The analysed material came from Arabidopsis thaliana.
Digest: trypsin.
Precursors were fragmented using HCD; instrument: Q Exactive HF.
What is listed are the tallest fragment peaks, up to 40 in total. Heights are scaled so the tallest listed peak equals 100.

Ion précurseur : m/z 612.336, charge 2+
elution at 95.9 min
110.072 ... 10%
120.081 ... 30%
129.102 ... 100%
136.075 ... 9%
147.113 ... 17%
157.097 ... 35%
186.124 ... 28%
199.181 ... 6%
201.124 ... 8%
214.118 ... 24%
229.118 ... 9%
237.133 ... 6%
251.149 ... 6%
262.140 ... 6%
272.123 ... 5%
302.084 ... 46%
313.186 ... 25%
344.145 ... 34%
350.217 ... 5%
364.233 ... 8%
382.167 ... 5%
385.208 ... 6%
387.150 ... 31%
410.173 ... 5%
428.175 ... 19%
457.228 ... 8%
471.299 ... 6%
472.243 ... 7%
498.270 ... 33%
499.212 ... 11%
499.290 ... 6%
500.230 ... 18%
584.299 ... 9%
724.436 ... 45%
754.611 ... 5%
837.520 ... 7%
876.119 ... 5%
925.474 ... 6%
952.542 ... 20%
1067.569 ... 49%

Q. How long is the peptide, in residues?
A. 10 residues long.

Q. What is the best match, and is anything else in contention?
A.
  (+43.01)-IDDIIIHVDK (85%)

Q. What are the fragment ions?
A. immonium H (110.072) | a1 (129.102) | y1 (147.113) | b1 (157.097) | DI-CO internal (201.124) | DI internal (229.118) | HV internal (237.133) | IH internal (251.149) | y2 (262.140) | b2 (272.123) | DDI internal (344.145) | IHV internal (350.217) | IIH internal (364.233) | b3 (387.150) | DDII internal (457.228) | a4 (472.243) | y4 (498.270) | b4 (500.230) | y6 (724.436) | y7 (837.520) | y8 (952.542) | y9 (1067.569)

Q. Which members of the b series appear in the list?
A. b1, b2, b3 and b4.

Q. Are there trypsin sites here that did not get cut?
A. No.

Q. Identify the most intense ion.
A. That's a1 at m/z 129.102, in other words the first residue (I), charge 1+, minus CO.

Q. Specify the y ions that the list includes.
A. y1, y2, y4, y6, y7, y8 and y9.